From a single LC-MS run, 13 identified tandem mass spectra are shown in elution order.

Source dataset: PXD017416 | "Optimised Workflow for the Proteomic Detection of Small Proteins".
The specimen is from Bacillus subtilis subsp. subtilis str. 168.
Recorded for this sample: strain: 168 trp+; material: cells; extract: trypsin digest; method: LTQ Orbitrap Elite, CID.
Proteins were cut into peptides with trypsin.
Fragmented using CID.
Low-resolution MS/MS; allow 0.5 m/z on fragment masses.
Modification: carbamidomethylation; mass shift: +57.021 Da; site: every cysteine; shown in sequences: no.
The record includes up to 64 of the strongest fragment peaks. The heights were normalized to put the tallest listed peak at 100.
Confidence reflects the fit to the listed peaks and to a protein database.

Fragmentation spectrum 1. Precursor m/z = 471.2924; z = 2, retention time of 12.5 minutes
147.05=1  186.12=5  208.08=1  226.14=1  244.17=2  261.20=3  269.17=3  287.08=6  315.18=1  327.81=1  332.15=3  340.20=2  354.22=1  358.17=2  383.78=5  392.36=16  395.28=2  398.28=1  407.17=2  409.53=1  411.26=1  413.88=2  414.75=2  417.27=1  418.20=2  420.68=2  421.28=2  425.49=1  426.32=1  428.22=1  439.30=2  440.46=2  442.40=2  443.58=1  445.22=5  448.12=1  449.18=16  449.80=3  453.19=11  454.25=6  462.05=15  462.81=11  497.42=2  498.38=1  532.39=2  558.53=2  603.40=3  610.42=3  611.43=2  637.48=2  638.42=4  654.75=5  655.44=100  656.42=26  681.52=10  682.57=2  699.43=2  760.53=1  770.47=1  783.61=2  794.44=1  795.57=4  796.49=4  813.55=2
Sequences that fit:
#1 TGKPILANK: firm
From protein: Dihydroorotate dehydrogenase B (NAD(+)), catalytic subunit (pyrD, P25996)
Taxon: Bacillus subtilis
Marked peaks:
m/z 261.20: y2
m/z 332.15: y3
m/z 445.22: y4
m/z 655.44: y6
m/z 783.61: y7
m/z 392.36: y7++
m/z 287.08: b3
m/z 497.42: b5
m/z 610.42: b6
m/z 681.52: b7
m/z 795.57: b8
m/z 637.48: y6-H2O
m/z 638.42: y6-NH3
m/z 269.17: b3-H2O
m/z 462.05: p-H2O++
m/z 656.42: y6 iso1
m/z 682.57: b7 iso1

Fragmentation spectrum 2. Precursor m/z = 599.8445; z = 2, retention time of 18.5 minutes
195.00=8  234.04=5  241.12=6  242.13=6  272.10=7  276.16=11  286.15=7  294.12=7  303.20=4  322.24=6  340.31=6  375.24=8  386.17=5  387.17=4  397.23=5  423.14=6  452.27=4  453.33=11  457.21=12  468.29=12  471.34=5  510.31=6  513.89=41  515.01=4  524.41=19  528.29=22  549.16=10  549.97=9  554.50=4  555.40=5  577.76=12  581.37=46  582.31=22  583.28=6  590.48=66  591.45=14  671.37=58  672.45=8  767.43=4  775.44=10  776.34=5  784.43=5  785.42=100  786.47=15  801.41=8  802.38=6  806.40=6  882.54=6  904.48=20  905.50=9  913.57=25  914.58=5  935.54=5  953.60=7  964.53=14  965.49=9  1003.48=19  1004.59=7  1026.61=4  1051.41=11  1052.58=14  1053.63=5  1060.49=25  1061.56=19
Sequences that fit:
#1 TAIKNPQEAVK: firm
From protein: Ribose import ATP-binding protein RbsA (rbsA, P36947)
Taxon: Bacillus subtilis
Marked peaks:
m/z 671.37: y6
m/z 785.42: y7
m/z 913.57: y8
m/z 457.21: y8++
m/z 1026.61: y9
m/z 513.89: y9++
m/z 286.15: b3
m/z 528.29: b5
m/z 882.54: b8
m/z 953.60: b9
m/z 1052.58: b10
m/z 767.43: y7-H2O
m/z 397.23: b4-NH3
m/z 510.31: b5-H2O
m/z 935.54: b9-H2O
m/z 590.48: p-H2O++
m/z 672.45: y6 iso1
m/z 786.47: y7 iso1
m/z 914.58: y8 iso1
m/z 1053.63: b10 iso1

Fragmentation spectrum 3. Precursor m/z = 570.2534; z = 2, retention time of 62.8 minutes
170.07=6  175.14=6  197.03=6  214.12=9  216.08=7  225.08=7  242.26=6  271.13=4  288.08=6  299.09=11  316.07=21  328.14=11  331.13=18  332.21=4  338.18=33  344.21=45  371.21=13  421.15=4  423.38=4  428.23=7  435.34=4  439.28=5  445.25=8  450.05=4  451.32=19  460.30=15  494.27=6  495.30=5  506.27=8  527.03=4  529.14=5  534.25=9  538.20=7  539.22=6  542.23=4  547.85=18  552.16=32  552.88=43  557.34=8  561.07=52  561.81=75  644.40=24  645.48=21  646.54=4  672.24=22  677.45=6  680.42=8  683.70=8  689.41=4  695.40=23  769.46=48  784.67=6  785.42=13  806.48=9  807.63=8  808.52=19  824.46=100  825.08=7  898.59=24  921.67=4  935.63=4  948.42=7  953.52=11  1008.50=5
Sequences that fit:
#1 WEEEDIYR: firm
From protein: Isoleucine--tRNA ligase (ileS, Q45477)
Taxon: Bacillus subtilis
Marked peaks:
m/z 175.14: y1
m/z 338.18: y2
m/z 451.32: y3
m/z 695.40: y5
m/z 824.46: y6
m/z 953.52: y7
m/z 316.07: b2
m/z 445.25: b3
m/z 689.41: b5
m/z 677.45: y5-H2O
m/z 806.48: y6-H2O
m/z 428.23: b3-NH3
m/z 561.07: p-H2O++

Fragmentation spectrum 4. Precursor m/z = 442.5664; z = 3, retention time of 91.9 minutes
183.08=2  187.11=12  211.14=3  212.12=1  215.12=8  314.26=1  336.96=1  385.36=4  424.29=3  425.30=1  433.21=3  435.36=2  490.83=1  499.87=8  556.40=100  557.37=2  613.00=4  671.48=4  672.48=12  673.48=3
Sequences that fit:
#1 TLIELWEEHR: good
From protein: Putative mannose-6-phosphate isomerase YvyI (yvyI, P39841)
Taxon: Bacillus subtilis
Marked peaks:
m/z 499.87: y7++
m/z 556.40: y8++
m/z 613.00: y9++
m/z 215.12: b2
m/z 424.29: y3-NH3
m/z 187.11: a2

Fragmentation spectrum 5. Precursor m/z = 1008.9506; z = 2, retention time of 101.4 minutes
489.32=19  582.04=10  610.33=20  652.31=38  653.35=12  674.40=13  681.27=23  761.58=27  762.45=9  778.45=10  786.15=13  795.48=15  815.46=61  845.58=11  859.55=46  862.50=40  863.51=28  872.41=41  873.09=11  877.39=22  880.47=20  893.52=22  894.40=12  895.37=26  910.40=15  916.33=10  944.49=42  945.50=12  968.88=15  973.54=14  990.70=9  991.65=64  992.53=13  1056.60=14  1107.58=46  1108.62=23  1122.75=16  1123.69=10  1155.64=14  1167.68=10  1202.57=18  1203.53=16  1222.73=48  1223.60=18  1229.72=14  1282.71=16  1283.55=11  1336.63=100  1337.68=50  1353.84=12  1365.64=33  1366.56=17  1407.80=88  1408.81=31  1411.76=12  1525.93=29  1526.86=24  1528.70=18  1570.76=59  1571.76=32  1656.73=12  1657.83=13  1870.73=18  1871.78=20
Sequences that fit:
#1 ADIFYANDYEYYQDVK: firm
From protein: Melibiose/raffinose/stachyose-binding protein MelE (melE, O34335)
Taxon: Bacillus subtilis
Marked peaks:
m/z 489.32: y4
m/z 652.31: y5
m/z 815.46: y6
m/z 944.49: y7
m/z 1107.58: y8
m/z 1222.73: y9
m/z 1336.63: y10
m/z 1407.80: y11
m/z 1570.76: y12
m/z 786.15: y12++
m/z 859.55: y13++
m/z 973.54: y15++
m/z 610.33: b5
m/z 681.27: b6
m/z 795.48: b7
m/z 910.40: b8
m/z 1202.57: b10
m/z 1365.64: b11
m/z 1528.70: b12
m/z 1656.73: b13
m/z 1870.73: b15
m/z 778.45: b7-NH3
m/z 893.52: b8-NH3
m/z 894.40: b8-NH3 iso1
m/z 945.50: y7 iso1
m/z 1108.62: y8 iso1
m/z 1203.53: b10 iso1
m/z 1223.60: y9 iso1
m/z 1337.68: y10 iso1
m/z 1366.56: b11 iso1
m/z 1408.81: y11 iso1
m/z 1571.76: y12 iso1
m/z 1657.83: b13 iso1
m/z 1871.78: b15 iso1

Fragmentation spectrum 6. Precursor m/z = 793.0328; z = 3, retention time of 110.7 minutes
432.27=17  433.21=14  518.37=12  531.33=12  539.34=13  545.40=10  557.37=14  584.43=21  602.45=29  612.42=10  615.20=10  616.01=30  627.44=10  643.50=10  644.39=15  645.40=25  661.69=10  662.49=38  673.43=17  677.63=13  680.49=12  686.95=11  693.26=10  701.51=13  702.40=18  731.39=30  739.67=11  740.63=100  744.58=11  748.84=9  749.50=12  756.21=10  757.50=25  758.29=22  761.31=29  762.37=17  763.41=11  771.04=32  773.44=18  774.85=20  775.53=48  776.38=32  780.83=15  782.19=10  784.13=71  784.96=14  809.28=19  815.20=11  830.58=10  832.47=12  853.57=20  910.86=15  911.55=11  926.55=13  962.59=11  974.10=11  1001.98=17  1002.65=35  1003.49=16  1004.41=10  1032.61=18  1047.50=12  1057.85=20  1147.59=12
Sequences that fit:
#1 EAQDLGFAEADPTSDVEGLDAAR: good
From protein: Homoserine dehydrogenase (hom, P19582)
Taxon: Bacillus subtilis
Marked peaks:
m/z 432.27: y4
m/z 545.40: y5
m/z 602.45: y6
m/z 731.39: y7
m/z 830.58: y8
m/z 616.01: y12++
m/z 773.44: y15++
m/z 809.28: y16++
m/z 557.37: b5
m/z 761.31: b7
m/z 832.47: b8
m/z 1147.59: b11
m/z 584.43: y6-H2O
m/z 539.34: b5-H2O
m/z 673.43: y13++ or b13++
m/z 1032.61: y10 or b10
m/z 762.37: b7 iso1

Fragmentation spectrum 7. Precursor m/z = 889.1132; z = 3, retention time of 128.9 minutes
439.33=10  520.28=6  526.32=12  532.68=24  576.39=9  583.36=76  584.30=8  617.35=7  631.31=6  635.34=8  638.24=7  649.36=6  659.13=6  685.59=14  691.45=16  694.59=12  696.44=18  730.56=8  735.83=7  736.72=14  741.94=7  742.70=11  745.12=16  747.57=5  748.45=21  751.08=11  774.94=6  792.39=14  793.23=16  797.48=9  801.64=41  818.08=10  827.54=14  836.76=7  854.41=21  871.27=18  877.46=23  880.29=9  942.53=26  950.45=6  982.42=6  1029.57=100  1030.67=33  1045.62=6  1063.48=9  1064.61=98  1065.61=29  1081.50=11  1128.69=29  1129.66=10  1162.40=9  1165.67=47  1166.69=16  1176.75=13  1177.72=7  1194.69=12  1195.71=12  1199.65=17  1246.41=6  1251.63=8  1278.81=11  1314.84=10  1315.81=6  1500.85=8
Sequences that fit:
#1 QLHYLAAINTDFITPLYDGDQTR: good
From protein: Protein RocB (rocB, P39635)
Taxon: Bacillus subtilis
Marked peaks:
m/z 576.39: y5
m/z 691.45: y6
m/z 854.41: y7
m/z 1064.61: y9
m/z 1165.67: y10
m/z 583.36: y10++
m/z 1278.81: y11
m/z 797.48: b7
m/z 694.59: b12++
m/z 1500.85: b13
m/z 751.08: b13++
m/z 801.64: b14++
m/z 1045.62: b18++
m/z 1195.71: b21++
m/z 1246.41: b22++
m/z 950.45: y8-NH3
m/z 685.59: b12-H2O++
m/z 741.94: b13-H2O++
m/z 1065.61: y9 iso1
m/z 1166.69: y10 iso1

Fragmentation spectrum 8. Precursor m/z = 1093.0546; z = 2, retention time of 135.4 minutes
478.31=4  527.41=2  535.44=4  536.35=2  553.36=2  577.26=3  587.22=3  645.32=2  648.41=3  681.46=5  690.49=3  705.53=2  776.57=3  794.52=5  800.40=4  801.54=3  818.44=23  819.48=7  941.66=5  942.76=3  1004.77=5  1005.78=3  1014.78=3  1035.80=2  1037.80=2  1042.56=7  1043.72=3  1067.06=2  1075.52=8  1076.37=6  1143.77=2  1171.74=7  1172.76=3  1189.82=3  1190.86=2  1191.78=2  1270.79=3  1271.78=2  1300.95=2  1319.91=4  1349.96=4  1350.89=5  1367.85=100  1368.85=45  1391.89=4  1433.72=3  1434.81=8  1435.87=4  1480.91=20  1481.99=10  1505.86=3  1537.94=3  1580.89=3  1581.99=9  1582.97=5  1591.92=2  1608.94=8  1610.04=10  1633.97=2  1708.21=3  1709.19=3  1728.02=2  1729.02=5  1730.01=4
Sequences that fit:
#1 YQADVQLPVETFLQNTYR: firm
From protein: Uncharacterized protein YbfN (ybfN, O31454)
Taxon: Bacillus subtilis
Marked peaks:
m/z 553.36: y4
m/z 681.46: y5
m/z 794.52: y6
m/z 941.66: y7
m/z 1042.56: y8
m/z 1171.74: y9
m/z 1270.79: y10
m/z 1367.85: y11
m/z 1480.91: y12
m/z 1608.94: y13
m/z 478.31: b4
m/z 705.53: b6
m/z 818.44: b7
m/z 1014.78: b9
m/z 1143.77: b10
m/z 1391.89: b12
m/z 535.44: y4-H2O
m/z 776.57: y6-H2O
m/z 1591.92: y13-NH3
m/z 1729.02: b15-H2O
m/z 819.48: b7 iso1
m/z 942.76: y7 iso1
m/z 1043.72: y8 iso1
m/z 1172.76: y9 iso1
m/z 1271.78: y10 iso1
m/z 1368.85: y11 iso1
m/z 1481.99: y12 iso1

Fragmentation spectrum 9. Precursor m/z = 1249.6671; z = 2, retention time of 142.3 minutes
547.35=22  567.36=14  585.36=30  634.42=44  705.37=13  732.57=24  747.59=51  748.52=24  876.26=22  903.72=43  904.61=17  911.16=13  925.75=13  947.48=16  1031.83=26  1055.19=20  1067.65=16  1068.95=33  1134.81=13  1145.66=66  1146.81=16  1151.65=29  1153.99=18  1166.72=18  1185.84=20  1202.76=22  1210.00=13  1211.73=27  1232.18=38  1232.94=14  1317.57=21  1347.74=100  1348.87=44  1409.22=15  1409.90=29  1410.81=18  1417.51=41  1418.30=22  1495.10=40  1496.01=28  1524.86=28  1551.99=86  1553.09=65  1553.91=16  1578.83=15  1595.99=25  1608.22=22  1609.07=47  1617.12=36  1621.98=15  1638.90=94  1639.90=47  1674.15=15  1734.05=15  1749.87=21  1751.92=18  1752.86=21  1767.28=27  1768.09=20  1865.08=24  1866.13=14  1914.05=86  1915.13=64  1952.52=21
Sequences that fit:
#1 TEAALVFQSGFTTNQGVLSSILSK: good
From protein: 8-amino-7-oxononanoate synthase 1 (kbl, O31777)
Taxon: Bacillus subtilis
Marked peaks:
m/z 547.35: y5
m/z 634.42: y6
m/z 747.59: y7
m/z 903.72: y9
m/z 1031.83: y10
m/z 1145.66: y11
m/z 1347.74: y13
m/z 1495.10: y14
m/z 1551.99: y15
m/z 1638.90: y16
m/z 1914.05: y18
m/z 585.36: b6
m/z 732.57: b7
m/z 947.48: b9
m/z 1151.65: b11
m/z 1595.99: b15
m/z 1751.92: b17
m/z 1865.08: b18
m/z 1621.98: y16-NH3
m/z 1749.87: y17-NH3
m/z 567.36: b6-H2O
m/z 1578.83: b15-NH3
m/z 1734.05: b17-H2O
m/z 1134.81: y22++ or b11-NH3
m/z 748.52: y7 iso1
m/z 904.61: y9 iso1
m/z 1146.81: y11 iso1
m/z 1348.87: y13 iso1
m/z 1496.01: y14 iso1
m/z 1553.09: y15 iso1
m/z 1639.90: y16 iso1
m/z 1752.86: b17 iso1
m/z 1866.13: b18 iso1
m/z 1915.13: y18 iso1

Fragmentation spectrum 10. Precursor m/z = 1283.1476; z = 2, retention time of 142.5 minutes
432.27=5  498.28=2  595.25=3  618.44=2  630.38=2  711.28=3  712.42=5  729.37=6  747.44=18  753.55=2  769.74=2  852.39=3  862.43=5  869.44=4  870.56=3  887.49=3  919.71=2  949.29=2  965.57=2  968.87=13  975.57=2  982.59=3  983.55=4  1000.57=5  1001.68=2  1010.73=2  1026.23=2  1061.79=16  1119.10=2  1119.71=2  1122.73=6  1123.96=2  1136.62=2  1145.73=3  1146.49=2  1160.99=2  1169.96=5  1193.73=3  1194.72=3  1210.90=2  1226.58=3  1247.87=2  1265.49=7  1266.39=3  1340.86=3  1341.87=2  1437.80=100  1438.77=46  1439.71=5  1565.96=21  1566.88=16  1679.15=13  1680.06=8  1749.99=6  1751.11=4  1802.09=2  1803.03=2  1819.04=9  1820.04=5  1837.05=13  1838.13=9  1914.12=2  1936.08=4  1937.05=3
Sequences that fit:
#1 NLTDADVSALKPFAFIDEADISGR: firm
From protein: Aminomethyltransferase (gcvT, P54378)
Taxon: Bacillus subtilis
Marked peaks:
m/z 432.27: y4
m/z 618.44: y6
m/z 747.44: y7
m/z 862.43: y8
m/z 975.57: y9
m/z 1122.73: y10
m/z 1193.73: y11
m/z 1340.86: y12
m/z 1437.80: y13
m/z 1565.96: y14
m/z 1679.15: y15
m/z 1749.99: y16
m/z 1837.05: y17
m/z 1936.08: y18
m/z 968.87: y18++
m/z 1026.23: y19++
m/z 1061.79: y20++
m/z 1119.10: y21++
m/z 630.38: b6
m/z 729.37: b7
m/z 887.49: b9
m/z 1000.57: b10
m/z 1819.04: b17
m/z 498.28: b5-NH3
m/z 712.42: b7-NH3
m/z 869.44: b9-H2O
m/z 982.59: b10-H2O
m/z 983.55: b10-NH3
m/z 1802.09: b17-NH3
m/z 1001.68: b10 iso1
m/z 1341.87: y12 iso1
m/z 1438.77: y13 iso1
m/z 1566.88: y14 iso1
m/z 1680.06: y15 iso1
m/z 1751.11: y16 iso1
m/z 1803.03: b17-NH3 iso1
m/z 1838.13: y17 iso1
m/z 1937.05: y18 iso1

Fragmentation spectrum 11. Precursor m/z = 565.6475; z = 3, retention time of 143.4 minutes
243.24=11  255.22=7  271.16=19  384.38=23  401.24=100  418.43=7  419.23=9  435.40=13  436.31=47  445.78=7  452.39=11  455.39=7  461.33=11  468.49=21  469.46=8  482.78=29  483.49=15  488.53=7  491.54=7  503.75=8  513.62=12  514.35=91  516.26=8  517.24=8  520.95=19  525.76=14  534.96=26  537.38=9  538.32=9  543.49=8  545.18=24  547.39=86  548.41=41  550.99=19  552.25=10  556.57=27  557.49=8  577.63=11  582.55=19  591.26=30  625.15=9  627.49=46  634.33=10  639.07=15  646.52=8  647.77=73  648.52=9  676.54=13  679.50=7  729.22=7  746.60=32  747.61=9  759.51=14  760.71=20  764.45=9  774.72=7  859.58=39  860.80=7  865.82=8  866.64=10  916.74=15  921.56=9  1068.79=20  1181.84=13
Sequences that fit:
#1 KSIFSIMNFLLPER: good
From protein: Phosphoenolpyruvate carboxykinase (ATP) (pckA, P54418)
Taxon: Bacillus subtilis
Marked peaks:
m/z 401.24: y3
m/z 514.35: y4
m/z 627.49: y5
m/z 676.54: b6
m/z 921.56: b8
m/z 461.33: b8++
m/z 1068.79: b9
m/z 534.96: b9++
m/z 1181.84: b10
m/z 591.26: b10++
m/z 647.77: b11++
m/z 452.39: b8-H2O++
m/z 582.55: b10-H2O++
m/z 639.07: b11-H2O++

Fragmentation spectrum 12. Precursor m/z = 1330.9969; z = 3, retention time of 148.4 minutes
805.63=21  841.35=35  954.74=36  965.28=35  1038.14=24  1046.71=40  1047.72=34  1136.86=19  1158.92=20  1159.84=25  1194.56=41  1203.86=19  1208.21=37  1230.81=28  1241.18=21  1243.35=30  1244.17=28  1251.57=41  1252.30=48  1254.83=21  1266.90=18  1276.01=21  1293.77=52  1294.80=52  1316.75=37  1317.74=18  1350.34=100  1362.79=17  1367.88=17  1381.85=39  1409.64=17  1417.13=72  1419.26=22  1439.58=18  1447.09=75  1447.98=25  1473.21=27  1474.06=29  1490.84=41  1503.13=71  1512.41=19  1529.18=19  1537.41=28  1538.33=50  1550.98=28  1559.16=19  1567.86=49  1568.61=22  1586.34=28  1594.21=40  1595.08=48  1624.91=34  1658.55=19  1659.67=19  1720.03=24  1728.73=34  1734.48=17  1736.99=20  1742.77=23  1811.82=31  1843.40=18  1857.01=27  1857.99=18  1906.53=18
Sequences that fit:
#1 GLTVMENLLQGHPDIQAVFAHNDEMALGALEAINSSGK: good
From protein: Ribose import binding protein RbsB (rbsB, P36949)
Taxon: Bacillus subtilis
Marked peaks:
m/z 805.63: y8
m/z 1046.71: y11
m/z 1159.84: y12
m/z 1230.81: y13
m/z 1490.84: y15
m/z 1720.03: y17
m/z 1857.01: y18
m/z 1038.14: y20++
m/z 1447.09: y28++
m/z 1293.77: b12
m/z 1136.86: b21++
m/z 1251.57: b23++
m/z 1417.13: b26++
m/z 1473.21: b27++
m/z 1537.41: b29++
m/z 1594.21: b30++
m/z 1658.55: b31++
m/z 1362.79: a13
m/z 1047.72: y11 iso1
m/z 1294.80: b12 iso1
m/z 1857.99: y18 iso1

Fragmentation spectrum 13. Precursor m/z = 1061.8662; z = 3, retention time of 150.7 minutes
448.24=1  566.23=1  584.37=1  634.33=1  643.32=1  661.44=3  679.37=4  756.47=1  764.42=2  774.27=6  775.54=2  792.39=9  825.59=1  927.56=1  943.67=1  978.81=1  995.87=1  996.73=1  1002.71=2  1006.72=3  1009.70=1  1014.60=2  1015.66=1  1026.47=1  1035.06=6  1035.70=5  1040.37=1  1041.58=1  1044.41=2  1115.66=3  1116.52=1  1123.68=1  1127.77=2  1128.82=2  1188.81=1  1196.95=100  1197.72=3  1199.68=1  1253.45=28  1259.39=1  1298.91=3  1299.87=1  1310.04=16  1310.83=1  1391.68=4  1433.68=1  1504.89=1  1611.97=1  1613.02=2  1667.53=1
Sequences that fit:
#1 GTDEYIIPIIGDGALTGGMALEALNHIGDEK: good
From protein: 1-deoxy-D-xylulose-5-phosphate synthase (dxs, P54523)
Taxon: Bacillus subtilis
Marked peaks:
m/z 1006.72: y20++
m/z 1035.06: y21++
m/z 1196.95: y24++
m/z 1253.45: y25++
m/z 1310.04: y26++
m/z 1391.68: y27++
m/z 679.37: b6
m/z 792.39: b7
m/z 1115.66: b10
m/z 661.44: b6-H2O
m/z 774.27: b7-H2O
m/z 764.42: a7
m/z 1116.52: b10 iso1